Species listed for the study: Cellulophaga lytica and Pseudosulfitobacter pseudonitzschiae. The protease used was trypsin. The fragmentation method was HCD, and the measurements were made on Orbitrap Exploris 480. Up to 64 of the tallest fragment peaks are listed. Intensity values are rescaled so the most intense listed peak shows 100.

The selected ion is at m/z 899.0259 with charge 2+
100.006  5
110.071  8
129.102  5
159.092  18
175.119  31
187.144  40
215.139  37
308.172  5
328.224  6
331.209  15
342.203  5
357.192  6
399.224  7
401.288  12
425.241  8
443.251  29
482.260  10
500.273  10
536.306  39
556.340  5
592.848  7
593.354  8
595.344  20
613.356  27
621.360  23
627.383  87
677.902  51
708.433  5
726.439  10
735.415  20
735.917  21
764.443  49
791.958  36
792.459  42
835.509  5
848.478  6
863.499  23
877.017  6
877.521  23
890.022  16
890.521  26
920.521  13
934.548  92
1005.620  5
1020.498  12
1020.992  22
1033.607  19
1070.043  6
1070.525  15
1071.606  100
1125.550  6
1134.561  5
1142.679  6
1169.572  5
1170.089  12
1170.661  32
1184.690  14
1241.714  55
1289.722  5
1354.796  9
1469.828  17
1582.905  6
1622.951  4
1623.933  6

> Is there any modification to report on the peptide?
Negative.

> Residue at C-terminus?
Arginine (R).

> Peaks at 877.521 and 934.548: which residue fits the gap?
Difference 57.027, in line with glycine (G) (residue mass 57.021).

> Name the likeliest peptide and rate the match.
- TIIDLGIHGLHPELIR (0.99)

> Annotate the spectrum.
175.12 y1, 401.29 y3, 627.38 y5, 764.44 y6, 877.52 y7, 934.55 y8, 1071.61 y9, 536.31 y9(2+), 1184.69 y10, 592.85 y10(2+), 1241.71 y11, 621.36 y11(2+), 1354.80 y12, 677.90 y12(2+), 1469.83 y13, 735.42 y13(2+), 1582.91 y14, 791.96 y14(2+), 215.14 b2, 328.22 b3, 443.25 b4, 556.34 b5, 613.36 b6, 726.44 b7, 863.50 b8, 920.52 b9, 1033.61 b10, 1170.66 b11, 425.24 b4-18, 595.34 b6-18, 708.43 b7-18, 187.14 a2, 835.51 a8, 890.02 prec-18(2+), 308.17 internal-GIH, 342.20 internal-IID, 399.22 internal-IDLG, 110.07 immonium H, 593.35 y10(2+) isotope, 735.92 y13(2+) isotope, 792.46 y14(2+) isotope, 890.52 prec-18(2+) isotope

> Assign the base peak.
The peak at m/z 1071.606 belongs to y9, i.e. the last 9 residues (HGLHPELIR), charge 1+.

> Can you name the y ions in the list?
y1, y3, y5, y6, y7, y8, y9, y10, y11, y12, y13 and y14.

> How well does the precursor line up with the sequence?
Calculated m/z 899.0227 implies an error of +3.6 ppm.

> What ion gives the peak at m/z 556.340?
Assignment for m/z 556.340: b5, i.e. the first 5 residues (TIIDL), charge 1+.